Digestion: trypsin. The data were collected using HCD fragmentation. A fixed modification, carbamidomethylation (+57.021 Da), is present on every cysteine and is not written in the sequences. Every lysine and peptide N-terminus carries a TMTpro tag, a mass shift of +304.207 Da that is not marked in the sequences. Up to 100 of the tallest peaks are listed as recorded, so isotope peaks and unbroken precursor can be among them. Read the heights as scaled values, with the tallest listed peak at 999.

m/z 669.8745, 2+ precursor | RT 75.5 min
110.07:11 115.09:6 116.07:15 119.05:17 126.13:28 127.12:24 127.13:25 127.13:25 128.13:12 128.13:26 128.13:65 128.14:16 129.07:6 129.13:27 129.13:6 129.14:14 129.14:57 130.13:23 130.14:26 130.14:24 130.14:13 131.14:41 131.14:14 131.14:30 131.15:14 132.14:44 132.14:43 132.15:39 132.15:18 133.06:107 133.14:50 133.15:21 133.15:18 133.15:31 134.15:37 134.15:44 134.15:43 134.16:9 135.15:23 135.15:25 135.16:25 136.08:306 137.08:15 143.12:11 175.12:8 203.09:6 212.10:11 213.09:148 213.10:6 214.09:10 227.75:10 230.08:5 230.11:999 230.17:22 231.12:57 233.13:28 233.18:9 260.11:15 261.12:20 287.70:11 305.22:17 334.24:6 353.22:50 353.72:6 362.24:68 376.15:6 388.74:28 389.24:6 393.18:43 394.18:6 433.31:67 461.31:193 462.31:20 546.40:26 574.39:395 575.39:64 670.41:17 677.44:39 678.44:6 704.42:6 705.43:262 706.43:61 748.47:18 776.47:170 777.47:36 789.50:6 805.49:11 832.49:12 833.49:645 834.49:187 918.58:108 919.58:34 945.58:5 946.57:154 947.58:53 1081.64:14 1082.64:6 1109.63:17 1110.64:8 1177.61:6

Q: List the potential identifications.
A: GVLMAGLYPN
Confidence in the match: 0.99
Other contenders: none

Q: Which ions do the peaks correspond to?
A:
126.13,reporter ion
127.12,reporter ion
127.13,reporter ion
127.13,reporter ion
128.13,reporter ion
128.13,reporter ion
128.13,reporter ion
128.14,reporter ion
129.07,internal-AG
129.13,reporter ion
129.13,reporter ion
129.14,reporter ion
129.14,reporter ion
130.13,reporter ion
130.14,reporter ion
130.14,reporter ion
130.14,reporter ion
131.14,reporter ion
131.14,reporter ion
131.14,reporter ion
131.15,reporter ion
132.14,reporter ion
132.14,reporter ion
132.15,reporter ion
132.15,reporter ion
133.14,reporter ion
133.15,reporter ion
133.15,reporter ion
133.15,reporter ion
134.15,reporter ion
134.15,reporter ion
134.15,reporter ion
134.16,reporter ion
135.15,reporter ion
135.15,reporter ion
135.16,reporter ion
136.08,imm(Y)
137.08,imm(Y) iso1
203.09,internal-MA
212.10,y2-H2O+
213.09,y2-NH3+
214.09,y2-NH3+ iso1
230.11,y2+
231.12,y2+ iso1
233.13,internal-YP-CO
260.11,internal-MAG
261.12,internal-YP
305.22,whole tag
334.24,a1+
362.24,b1+
376.15,y3-NH3+
393.18,y3+
394.18,y3+ iso1
433.31,a2+
461.31,b2+
462.31,b2+ iso1
546.40,a3+
574.39,b3+
575.39,b3+ iso1
677.44,a4+
678.44,a4+ iso1
705.43,b4+
706.43,b4+ iso1
748.47,a5+
776.47,b5+
777.47,b5+ iso1
805.49,a6+
833.49,b6+
834.49,b6+ iso1
918.58,a7+
919.58,a7+ iso1
946.57,b7+
947.58,b7+ iso1
1081.64,a8+
1082.64,a8+ iso1
1109.63,b8+
1110.64,b8+ iso1

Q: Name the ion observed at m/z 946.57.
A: The m/z 946.57 peak is b7+, meaning the first 7 residues (GVLMAGL), charge 1+.